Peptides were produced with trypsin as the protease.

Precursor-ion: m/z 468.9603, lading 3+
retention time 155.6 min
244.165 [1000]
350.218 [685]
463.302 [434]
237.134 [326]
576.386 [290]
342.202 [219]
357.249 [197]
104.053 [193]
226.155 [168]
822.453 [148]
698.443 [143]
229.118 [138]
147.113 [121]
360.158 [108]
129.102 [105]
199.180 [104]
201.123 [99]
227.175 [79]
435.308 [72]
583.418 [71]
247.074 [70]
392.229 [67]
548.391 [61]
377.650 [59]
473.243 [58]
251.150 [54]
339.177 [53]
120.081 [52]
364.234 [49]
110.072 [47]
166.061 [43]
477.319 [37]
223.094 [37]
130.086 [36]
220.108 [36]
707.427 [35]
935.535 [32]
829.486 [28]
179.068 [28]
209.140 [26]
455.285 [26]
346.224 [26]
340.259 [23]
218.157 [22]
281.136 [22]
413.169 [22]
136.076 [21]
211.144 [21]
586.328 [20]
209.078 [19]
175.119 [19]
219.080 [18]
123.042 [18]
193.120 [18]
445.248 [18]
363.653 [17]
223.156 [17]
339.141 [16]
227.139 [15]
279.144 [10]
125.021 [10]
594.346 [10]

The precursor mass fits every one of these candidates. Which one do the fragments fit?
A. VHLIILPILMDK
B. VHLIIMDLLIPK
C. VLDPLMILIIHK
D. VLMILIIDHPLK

Option: B; peptide: VHLIIMDLLIPK. b and y ions matched in the spectrum: 6 for A, 13 for B, 1 for C and 2 for D.

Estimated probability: 99%
Assigned peaks: 147.113 y_1; 244.165 y_2; 357.249 y_3; 583.418 y_5; 698.443 y_6; 829.486 y_7; 237.134 b_2; 350.218 b_3; 463.302 b_4; 576.386 b_5; 707.427 b_6; 822.453 b_7; 935.535 b_8; 129.102 y_1-H2O; 130.086 y_1-NH3; 226.155 y_2-H2O; 227.139 y_2-NH3; 209.140 a_2; 435.308 a_4; 548.391 a_5; 199.180 int LI-CO; 201.123 int DL-CO; 211.144 int IP; 219.080 int MD-CO; 223.156 int HL-CO; 227.175 int LI; 229.118 int DL; 247.074 int MD; 251.150 int HL; 340.259 int LII; 342.202 int DLL; 360.158 int IMD; 364.234 int HLI; 455.285 int DLLI; 473.243 int IIMD; 477.319 int HLII; 104.053 immonium M; 110.072 immonium H